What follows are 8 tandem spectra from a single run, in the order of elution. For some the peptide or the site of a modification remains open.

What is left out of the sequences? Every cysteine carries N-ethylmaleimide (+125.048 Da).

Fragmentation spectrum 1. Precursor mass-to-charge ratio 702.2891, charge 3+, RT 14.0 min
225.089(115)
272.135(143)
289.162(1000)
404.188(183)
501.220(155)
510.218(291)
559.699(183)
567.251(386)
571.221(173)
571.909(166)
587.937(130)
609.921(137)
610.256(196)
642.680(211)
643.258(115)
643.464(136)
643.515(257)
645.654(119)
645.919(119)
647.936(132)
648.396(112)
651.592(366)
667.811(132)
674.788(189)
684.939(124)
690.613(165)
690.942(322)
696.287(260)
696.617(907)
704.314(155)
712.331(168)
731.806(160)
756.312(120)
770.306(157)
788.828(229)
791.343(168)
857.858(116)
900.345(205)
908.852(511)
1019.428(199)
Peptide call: YNNHNNSGGGAGGNSHYDNR (high, 90%)
Molecular formula: C83H117N33O33 | Precursor mass error: -1.7 ppm
Peak annotations:
289.162,y2
404.188,y3
567.251,y4
704.314,y5
791.343,y6
1019.428,y9
510.218,y9++
674.788,y14++
731.806,y15++
788.828,y16++
571.909,y17+++
609.921,y18+++
647.936,y19+++
643.258,b5
908.852,b18++
272.135,y2-NH3
900.345,b18-NH3++
696.287,p-H2O+++
696.617,p-NH3+++
610.256,y18+++ isotope

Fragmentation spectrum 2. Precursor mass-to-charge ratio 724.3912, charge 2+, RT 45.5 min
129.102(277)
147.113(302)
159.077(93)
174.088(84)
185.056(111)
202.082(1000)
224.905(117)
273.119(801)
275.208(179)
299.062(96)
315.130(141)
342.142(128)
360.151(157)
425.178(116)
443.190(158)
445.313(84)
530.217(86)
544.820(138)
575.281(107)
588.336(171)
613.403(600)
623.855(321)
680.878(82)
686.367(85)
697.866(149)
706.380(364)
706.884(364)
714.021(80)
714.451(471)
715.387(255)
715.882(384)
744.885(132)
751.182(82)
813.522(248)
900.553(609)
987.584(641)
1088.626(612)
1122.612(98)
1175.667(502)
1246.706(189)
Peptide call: SNASTSSVTPAGIKK (very high, 99%)
Molecular formula: C60H106N18O23 | Precursor mass error: +0.0 ppm
Peak annotations:
147.113,y1
275.208,y2
445.313,y4
613.403,y6
714.451,y7
813.522,y8
900.553,y9
987.584,y10
1088.626,y11
544.820,y11++
1175.667,y12
588.336,y12++
1246.706,y13
623.855,y13++
680.878,y14++
202.082,b2
273.119,b3
360.151,b4
129.102,y1-H2O
185.056,b2-NH3
342.142,b4-H2O
443.190,b5-H2O
530.217,b6-H2O
174.088,a2
715.387,p-H2O++
715.882,p-NH3++
159.077,int AS

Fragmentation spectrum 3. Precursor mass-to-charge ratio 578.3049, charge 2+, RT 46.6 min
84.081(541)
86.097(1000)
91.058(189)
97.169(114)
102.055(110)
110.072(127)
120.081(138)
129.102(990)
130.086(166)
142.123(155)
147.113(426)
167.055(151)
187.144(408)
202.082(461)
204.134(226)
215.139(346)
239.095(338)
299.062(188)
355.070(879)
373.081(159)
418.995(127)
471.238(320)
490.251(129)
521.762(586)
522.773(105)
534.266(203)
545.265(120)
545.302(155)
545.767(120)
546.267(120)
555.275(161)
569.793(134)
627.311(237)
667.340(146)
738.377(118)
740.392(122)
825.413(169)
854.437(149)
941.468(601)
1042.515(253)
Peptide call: ITSNLHDVEK (very high, 99%)
Molecular formula: C49H82N14O18 | Precursor mass error: +1.8 ppm
Peak annotations:
147.113,y1
490.251,y4
627.311,y5
740.392,y6
854.437,y7
941.468,y8
471.238,y8++
1042.515,y9
521.762,y9++
215.139,b2
129.102,y1-H2O
130.086,y1-NH3
187.144,a2
569.793,p-NH3++
202.082,int SN
84.081,immonium K-NH3
86.097,immonium L/I
102.055,immonium E
110.072,immonium H

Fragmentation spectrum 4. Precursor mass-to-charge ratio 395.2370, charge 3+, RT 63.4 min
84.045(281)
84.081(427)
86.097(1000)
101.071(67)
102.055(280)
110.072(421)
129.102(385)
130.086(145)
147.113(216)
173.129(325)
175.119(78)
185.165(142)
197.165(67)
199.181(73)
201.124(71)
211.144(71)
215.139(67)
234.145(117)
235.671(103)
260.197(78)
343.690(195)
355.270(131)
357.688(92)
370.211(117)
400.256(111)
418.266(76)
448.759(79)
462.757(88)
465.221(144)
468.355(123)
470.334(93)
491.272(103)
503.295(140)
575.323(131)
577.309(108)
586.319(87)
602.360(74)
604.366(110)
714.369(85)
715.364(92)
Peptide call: SRYLGHPLLK (high, 90%)
Molecular formula: C55H90N16O13 | Precursor mass error: +1.6 ppm
Peak annotations:
147.113,y1
260.197,y2
470.334,y4
235.671,y4++
577.309,b5
714.369,b6
357.688,b6++
462.757,b8++
129.102,y1-H2O
130.086,y1-NH3
355.270,y3-H2O
84.081,immonium K-NH3
86.097,immonium L/I
110.072,immonium H

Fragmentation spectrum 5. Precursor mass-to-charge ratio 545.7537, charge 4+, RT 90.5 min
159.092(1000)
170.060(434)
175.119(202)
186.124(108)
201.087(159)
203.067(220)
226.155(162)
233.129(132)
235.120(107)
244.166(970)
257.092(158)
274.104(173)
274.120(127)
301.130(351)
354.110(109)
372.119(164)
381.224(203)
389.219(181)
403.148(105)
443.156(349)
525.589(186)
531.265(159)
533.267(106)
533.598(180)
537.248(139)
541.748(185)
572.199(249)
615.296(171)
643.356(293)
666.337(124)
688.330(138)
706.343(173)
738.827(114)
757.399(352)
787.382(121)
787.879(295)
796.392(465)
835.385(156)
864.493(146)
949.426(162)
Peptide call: WSDAEPYKSETENVYHPK (high, 90%)
Molecular formula: C98H138N24O33 | Precursor mass error: -0.1 ppm
Peak annotations:
244.166,y2
381.224,y3
643.356,y5
757.399,y6
666.337,y11++
796.392,y13++
531.265,y13+++
274.120,b2
226.155,y2-H2O
787.382,y13-H2O++
787.879,y13-NH3++
201.087,int AE
203.067,int SD
235.120,int HP
274.104,int SDA
301.130,int YH
389.219,int PYK
403.148,int SDAE
706.343,int PYKSET
159.092,immonium W

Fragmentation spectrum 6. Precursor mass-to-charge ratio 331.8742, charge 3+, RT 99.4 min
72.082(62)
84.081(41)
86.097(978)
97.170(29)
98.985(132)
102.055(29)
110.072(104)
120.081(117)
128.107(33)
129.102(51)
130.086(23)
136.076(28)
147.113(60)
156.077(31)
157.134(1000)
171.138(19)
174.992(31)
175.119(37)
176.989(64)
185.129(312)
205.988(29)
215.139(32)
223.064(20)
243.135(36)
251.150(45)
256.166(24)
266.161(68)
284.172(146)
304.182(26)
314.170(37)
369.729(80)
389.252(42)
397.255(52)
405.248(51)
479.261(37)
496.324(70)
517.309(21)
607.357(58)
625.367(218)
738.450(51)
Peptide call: ALALEVIHK (very high, 99%)
Molecular formula: C46H80N12O12 | Precursor mass error: -1.1 ppm
Peak annotations:
147.113,y1
284.172,y2
397.255,y3
496.324,y4
625.367,y5
738.450,y6
369.729,y6++
405.248,y7++
185.129,b2
256.166,b3
129.102,y1-H2O
130.086,y1-NH3
266.161,y2-H2O
607.357,y5-H2O
304.182,y5-H2O++
157.134,a2
215.139,int LE-CO
243.135,int LE
251.150,int IH
314.170,int ALE
479.261,int EVIH
72.082,immonium V
84.081,immonium K-NH3
86.097,immonium L/I
102.055,immonium E
110.072,immonium H

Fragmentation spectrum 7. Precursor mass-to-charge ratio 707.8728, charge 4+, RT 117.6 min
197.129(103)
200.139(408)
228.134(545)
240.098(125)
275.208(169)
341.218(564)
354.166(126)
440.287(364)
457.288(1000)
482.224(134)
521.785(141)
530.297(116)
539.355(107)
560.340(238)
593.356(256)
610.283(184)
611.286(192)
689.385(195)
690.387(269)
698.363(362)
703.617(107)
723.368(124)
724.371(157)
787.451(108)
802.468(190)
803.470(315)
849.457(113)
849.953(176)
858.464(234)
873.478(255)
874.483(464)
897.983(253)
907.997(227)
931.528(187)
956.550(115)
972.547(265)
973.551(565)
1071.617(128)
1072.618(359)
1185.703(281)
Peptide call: EKQANSQDLVQLQHLQQDLAHKEK (low, 60%)
Peak annotations:
858.464,y14++
907.997,y15++
849.457,y14-H2O++
849.953,y14-NH3++
703.617,p-NH3++++

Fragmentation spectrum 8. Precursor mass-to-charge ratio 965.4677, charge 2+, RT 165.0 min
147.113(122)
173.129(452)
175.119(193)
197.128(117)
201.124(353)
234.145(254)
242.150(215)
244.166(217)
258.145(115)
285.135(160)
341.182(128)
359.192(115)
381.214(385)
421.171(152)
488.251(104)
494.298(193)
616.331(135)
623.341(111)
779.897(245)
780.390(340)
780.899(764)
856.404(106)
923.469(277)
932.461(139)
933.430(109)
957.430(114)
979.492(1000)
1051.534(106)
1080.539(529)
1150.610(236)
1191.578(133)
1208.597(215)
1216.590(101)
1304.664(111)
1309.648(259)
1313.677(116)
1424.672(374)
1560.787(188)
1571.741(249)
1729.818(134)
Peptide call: TVGTFDTQTPQMEIFSK (very high, 99%)
Molecular formula: C85H132N20O29S | Precursor mass error: +1.0 ppm
Peak annotations:
147.113,y1
234.145,y2
381.214,y3
494.298,y4
623.341,y5
979.492,y8
1080.539,y9
1208.597,y10
1309.648,y11
1424.672,y12
1571.741,y13
1729.818,y15
201.124,b2
258.145,b3
359.192,b4
1191.578,y10-NH3
856.404,y15-H2O++
341.182,b4-H2O
488.251,b5-H2O
933.430,b9-H2O
173.129,a2
421.171,int GTFD

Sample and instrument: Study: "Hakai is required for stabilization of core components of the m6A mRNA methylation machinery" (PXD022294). Species of origin: Drosophila melanogaster. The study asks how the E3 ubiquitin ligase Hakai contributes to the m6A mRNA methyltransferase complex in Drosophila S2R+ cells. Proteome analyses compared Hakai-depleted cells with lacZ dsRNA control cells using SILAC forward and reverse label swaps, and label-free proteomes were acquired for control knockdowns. The protease here was trypsin. Setup: Q Exactive Plus, HCD.